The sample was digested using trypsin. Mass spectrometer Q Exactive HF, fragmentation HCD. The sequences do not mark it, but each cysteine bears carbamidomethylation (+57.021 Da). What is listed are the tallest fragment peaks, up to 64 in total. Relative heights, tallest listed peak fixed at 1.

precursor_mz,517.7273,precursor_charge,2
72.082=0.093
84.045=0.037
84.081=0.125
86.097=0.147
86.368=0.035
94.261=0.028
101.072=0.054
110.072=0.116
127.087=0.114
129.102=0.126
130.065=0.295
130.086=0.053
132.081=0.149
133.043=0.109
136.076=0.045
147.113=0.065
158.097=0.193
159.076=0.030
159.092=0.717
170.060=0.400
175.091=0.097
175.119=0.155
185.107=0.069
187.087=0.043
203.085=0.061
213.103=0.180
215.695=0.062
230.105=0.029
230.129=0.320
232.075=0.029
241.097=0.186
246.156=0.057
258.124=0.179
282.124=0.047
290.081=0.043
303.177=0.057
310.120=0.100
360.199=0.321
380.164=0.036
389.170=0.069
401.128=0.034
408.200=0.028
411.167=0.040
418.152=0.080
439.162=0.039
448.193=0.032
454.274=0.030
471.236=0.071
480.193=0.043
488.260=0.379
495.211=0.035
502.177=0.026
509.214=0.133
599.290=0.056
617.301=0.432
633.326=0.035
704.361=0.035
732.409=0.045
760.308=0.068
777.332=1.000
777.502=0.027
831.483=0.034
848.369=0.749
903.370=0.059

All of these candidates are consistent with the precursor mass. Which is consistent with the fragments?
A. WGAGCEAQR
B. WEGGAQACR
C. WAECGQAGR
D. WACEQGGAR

WACEQGGAR (D).

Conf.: firm, 99%
Ions assigned:
m/z 175.12: y1
m/z 246.16: y2
m/z 303.18: y3
m/z 360.20: y4
m/z 488.26: y5
m/z 617.30: y6
m/z 777.33: y7
m/z 389.17: y7++
m/z 848.37: y8
m/z 258.12: b2
m/z 418.15: b3
m/z 471.24: y5-NH3
m/z 599.29: y6-H2O
m/z 760.31: y7-NH3
m/z 380.16: y7-H2O++
m/z 230.13: a2
m/z 509.21: prec-NH3++
m/z 232.08: internal AC
m/z 290.08: internal CE
m/z 84.05: immonium E-H2O
m/z 101.07: immonium Q
m/z 133.04: immonium C(cam)
m/z 159.09: immonium W